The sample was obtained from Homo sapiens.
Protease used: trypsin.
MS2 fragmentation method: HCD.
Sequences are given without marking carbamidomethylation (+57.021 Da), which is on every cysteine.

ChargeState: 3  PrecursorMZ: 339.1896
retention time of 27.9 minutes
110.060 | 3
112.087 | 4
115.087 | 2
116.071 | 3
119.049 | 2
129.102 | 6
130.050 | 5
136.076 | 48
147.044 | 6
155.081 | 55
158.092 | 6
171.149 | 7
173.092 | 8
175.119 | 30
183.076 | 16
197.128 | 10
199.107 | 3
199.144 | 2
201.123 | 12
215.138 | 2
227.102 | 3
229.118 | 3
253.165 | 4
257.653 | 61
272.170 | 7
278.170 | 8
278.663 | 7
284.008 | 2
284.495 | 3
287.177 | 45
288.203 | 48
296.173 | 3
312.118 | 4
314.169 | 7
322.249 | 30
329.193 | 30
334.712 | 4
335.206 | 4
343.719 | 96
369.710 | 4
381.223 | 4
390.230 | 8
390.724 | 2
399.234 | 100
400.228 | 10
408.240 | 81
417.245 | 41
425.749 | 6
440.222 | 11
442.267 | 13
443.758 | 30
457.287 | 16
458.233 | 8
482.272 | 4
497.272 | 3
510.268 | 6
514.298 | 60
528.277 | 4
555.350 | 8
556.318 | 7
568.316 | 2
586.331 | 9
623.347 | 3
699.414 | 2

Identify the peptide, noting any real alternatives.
{"EAELRQ(deam)LR": "99%"}

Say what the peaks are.
112.087 [immonium R-NH3], 158.092 [y1-NH3], 173.092 [a2], 175.119 [y1], 183.076 [b2-H2O], 278.663 [y4-NH3++], 287.177 [y4++], 288.203 [y2], 296.173 [y7+++], 312.118 [b3-H2O], 314.169 [internal-AEL], 335.206 [y5-NH3++], 343.719 [y5++], 399.234 [y6-H2O++], 408.240 [y6++], 417.245 [y3], 443.758 [y7++], 528.277 [internal-ELRQ(deam)], 556.318 [y4-NH3]